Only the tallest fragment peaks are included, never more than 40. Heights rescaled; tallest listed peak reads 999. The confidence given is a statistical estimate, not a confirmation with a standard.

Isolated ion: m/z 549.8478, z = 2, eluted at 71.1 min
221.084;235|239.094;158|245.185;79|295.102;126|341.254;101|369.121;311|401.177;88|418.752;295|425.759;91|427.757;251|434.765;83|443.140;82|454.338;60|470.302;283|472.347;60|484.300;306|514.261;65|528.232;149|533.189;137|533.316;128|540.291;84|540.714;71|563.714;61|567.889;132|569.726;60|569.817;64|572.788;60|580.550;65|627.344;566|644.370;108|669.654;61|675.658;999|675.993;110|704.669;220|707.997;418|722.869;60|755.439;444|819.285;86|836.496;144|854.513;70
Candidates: {"REDLIKVLL": 0.99}
Mods: none; Chemical formula: C50H91N13O14; Precursor mass error: +0.2 ppm; Backbone bonds with an ion: 6 of 8; Protein match: Patatin-like phospholipase domain-containing protein 4 (PNPLA4, P41247); Protein positions: 132-140; Residues the ladder does not order: R1-D3
Peak annotations: 245.185 = y2+ | 341.254 = int(IKV) | 401.177 = b3+ | 418.752 = b7-H2O++ | 427.757 = b7++ | 454.338 = y4-H2O+ | 472.347 = y4+ | 484.300 = b8++ | 514.261 = b4+ | 627.344 = b5+ | 755.439 = b6+ | 836.496 = b7-H2O+ | 854.513 = b7+

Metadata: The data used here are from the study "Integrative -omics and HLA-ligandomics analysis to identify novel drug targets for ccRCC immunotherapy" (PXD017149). The specimen is from Homo sapiens. Experimental condition: material: tumor tissue; clinical group: clear cell renal cell carcinoma; extract: HLA class I peptides (W6/32 immunoprecipitation). Proteolytic digestion was not part of the sample preparation. Fragmentation was carried out by CID, with LTQ Orbitrap as the instrument.